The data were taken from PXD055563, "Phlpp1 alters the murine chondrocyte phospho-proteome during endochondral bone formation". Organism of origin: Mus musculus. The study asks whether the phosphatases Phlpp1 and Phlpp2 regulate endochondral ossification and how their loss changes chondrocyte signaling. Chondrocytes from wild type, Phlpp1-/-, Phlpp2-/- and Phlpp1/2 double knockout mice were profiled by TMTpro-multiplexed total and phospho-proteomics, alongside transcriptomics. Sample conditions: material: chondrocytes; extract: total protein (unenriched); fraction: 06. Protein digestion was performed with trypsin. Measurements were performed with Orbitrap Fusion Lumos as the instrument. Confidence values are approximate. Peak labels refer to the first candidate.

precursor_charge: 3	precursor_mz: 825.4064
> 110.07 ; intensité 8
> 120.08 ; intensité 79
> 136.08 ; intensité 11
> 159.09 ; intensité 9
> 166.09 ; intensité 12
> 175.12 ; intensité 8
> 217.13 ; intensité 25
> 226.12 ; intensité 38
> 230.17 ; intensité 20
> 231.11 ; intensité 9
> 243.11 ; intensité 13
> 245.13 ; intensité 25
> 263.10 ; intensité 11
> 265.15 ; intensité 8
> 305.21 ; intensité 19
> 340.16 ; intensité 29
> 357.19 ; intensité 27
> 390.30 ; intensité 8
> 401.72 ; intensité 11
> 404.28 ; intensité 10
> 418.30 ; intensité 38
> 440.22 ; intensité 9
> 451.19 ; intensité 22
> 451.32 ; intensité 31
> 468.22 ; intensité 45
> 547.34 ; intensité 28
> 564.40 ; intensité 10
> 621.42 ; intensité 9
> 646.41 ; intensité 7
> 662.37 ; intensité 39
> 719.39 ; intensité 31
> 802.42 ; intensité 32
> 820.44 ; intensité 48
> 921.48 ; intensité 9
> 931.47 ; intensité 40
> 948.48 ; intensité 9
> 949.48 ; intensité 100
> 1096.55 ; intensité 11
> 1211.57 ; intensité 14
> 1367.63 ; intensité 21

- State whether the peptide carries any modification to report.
  Yes. Mods: a TMTpro tag on the N-terminus.

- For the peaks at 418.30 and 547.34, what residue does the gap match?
  The match is glutamate (E): gap 129.04, residue mass 129.04.

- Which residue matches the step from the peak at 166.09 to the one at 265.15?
  Observed difference: 99.06. Matching residue: valine (V). Residue mass: 99.07.

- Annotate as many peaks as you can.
    120.08 immonium F
  166.09 y1
  217.13 int PF-CO
  226.12 int PQ
  243.11 int QN
  245.13 int PF
  263.10 int FD
  265.15 y2
  305.21 cleaved tag
  340.16 int PQN
  390.30 a1
  418.30 b1
  468.22 int PQNQ
  547.34 b2
  662.37 b3
  719.39 b4
  802.42 b5-H2O
  820.44 b5
  921.48 a6
  931.47 b6-H2O
  949.48 b6
  1096.55 b7
  1211.57 b8
  1367.63 b10-H2O

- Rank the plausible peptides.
  (tmtpro)-LEDGTEFDSSLPQNQPFVF
ID confidence: 99%

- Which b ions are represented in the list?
  b1, b2, b3, b4, b5, b6, b7 and b8.

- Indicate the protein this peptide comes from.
  Peptidyl-prolyl cis-trans isomerase FKBP2 (Fkbp2, P45878), residues 58 to 76.